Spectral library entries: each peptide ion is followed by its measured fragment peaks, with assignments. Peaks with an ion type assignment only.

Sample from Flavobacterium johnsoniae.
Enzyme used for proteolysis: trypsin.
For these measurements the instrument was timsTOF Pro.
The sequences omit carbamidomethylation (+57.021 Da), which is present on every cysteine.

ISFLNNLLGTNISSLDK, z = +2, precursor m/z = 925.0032
330.18	15	b3-H2O+
348.19	13	b3+
375.22	10	y3+
462.24	7	int(SFLN)
462.25	6	y4+
549.29	25	y5+
558.29	9	b5-NH3+
662.37	9	y6+
671.34	28	b6-H2O+
672.33	22	b6-NH3+
689.37	24	b6+
802.44	75	b7+
868.47	8	y16++
877.47	16	y8+
934.48	100	y9+
1047.57	32	y10+
1274.71	17	y12+
1388.75	22	y13+
Confidence: firm

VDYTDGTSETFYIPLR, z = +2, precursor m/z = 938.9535
288.20	4	y2+
378.16	15	b3+
385.26	100	y3+
412.19	4	int(TFY)
461.21	4	b4-H2O+
498.34	23	y4+
594.24	13	b5+
651.26	11	b6+
661.40	15	y5+
734.30	7	b7-H2O+
750.37	9	y13++
752.30	21	b7+
808.47	6	y6+
831.90	7	y14++
909.52	11	y7+
1051.42	7	b10-H2O+
1125.60	20	y9+
1198.47	5	b11-H2O+
1283.66	7	y11+
1379.54	4	b12+
1492.64	4	b13+
Confidence: firm

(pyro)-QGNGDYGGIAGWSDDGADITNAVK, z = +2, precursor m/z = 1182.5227
431.27	19	y4+
455.15	20	b5+
532.31	16	y5+
590.22	11	a6+
601.18	10	b6-NH3+
618.22	40	b6+
645.39	25	y6+
675.24	40	b7+
715.23	8	b8-NH3+
732.26	16	b8+
760.42	22	y7+
817.35	52	a9+
845.34	73	b9+
916.38	100	b10+
973.39	7	b11+
1003.50	11	y10+
1118.53	17	y11+
1159.48	24	b12+
1173.52	95	parent-H2O++
1188.54	11	y12-NH3+
1391.64	7	y13+
1448.68	7	y14+
1458.55	7	b15-H2O+
Confidence: firm

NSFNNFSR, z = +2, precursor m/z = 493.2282
262.15	12	y2+
332.12	5	b3-NH3+
349.14	11	b3+
409.22	11	y3+
506.24	4	y4-NH3+
523.26	18	y4+
637.30	74	y5+
767.35	14	y6-NH3+
784.37	100	y6+
853.38	23	y7-H2O+
871.40	29	y7+
Confidence: firm